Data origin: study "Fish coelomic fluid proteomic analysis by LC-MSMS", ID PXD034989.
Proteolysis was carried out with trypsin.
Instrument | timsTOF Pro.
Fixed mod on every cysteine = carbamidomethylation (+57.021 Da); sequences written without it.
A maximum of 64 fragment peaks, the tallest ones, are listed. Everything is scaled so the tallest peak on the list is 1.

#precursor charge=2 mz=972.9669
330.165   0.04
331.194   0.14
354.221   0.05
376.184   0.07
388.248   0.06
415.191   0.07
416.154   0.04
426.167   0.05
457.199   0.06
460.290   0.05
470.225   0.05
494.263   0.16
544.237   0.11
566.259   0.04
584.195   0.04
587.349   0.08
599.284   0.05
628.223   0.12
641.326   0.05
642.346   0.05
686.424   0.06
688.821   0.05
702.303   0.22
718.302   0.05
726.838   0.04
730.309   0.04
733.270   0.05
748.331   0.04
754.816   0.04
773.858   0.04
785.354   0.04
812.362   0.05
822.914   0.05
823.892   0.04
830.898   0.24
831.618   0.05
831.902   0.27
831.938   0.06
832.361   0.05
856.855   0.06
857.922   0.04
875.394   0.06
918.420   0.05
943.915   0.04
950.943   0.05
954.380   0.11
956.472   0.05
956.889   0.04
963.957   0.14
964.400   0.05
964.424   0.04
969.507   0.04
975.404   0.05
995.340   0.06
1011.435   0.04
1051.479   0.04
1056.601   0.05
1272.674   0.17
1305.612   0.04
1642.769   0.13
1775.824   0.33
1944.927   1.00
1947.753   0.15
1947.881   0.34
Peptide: GINPSDYQTTQVFYPSK, 90%
Modifications: none
Elemental formula: C88H129N21O29
Calculated monoisotopic mass: 1943.9265 Da
Intensity explained: 35%
Bonds covered: 6 of 16
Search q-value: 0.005
Order not fixed by the main ion series: G1-N3, P4-Q8, T10-V12, P15-K17
Peak identities:
330.165   0.04 <?>
331.194   0.14 <y3>
354.221   0.05 <?>
376.184   0.07 <?>
388.248   0.06 <?>
415.191   0.07 <?>
416.154   0.04 <?>
426.167   0.05 <?>
457.199   0.06 <?>
460.290   0.05 <?>
470.225   0.05 <?>
494.263   0.16 <y4>
544.237   0.11 <?>
566.259   0.04 <b6-H2O>
584.195   0.04 <?>
587.349   0.08 <?>
599.284   0.05 <?>
628.223   0.12 <?>
641.326   0.05 <y5>
642.346   0.05 <?>
686.424   0.06 <?>
688.821   0.05 <?>
702.303   0.22 <?>
718.302   0.05 <?>
726.838   0.04 <?>
730.309   0.04 <b7-NH3>
733.270   0.05 <?>
748.331   0.04 <?>
754.816   0.04 <?>
773.858   0.04 <y13-NH3++>
785.354   0.04 <?>
812.362   0.05 <?>
822.914   0.05 <?>
823.892   0.04 <?>
830.898   0.24 <y14++>
831.618   0.05 <?>
831.902   0.27 <?>
831.938   0.06 <?>
832.361   0.05 <?>
856.855   0.06 <?>
857.922   0.04 <?>
875.394   0.06 <b8>
918.420   0.05 <?>
943.915   0.04 <?>
950.943   0.05 <?>
954.380   0.11 <?>
956.472   0.05 <?>
956.889   0.04 <?>
963.957   0.14 <precursor-H2O++>
964.400   0.05 <?>
964.424   0.04 <?>
969.507   0.04 <y8>
975.404   0.05 <?>
995.340   0.06 <?>
1011.435   0.04 <?>
1051.479   0.04 <?>
1056.601   0.05 <?>
1272.674   0.17 <?>
1305.612   0.04 <?>
1642.769   0.13 <y14-H2O>
1775.824   0.33 <?>
1944.927   1.00 <precursor>
1947.753   0.15 <?>
1947.881   0.34 <?>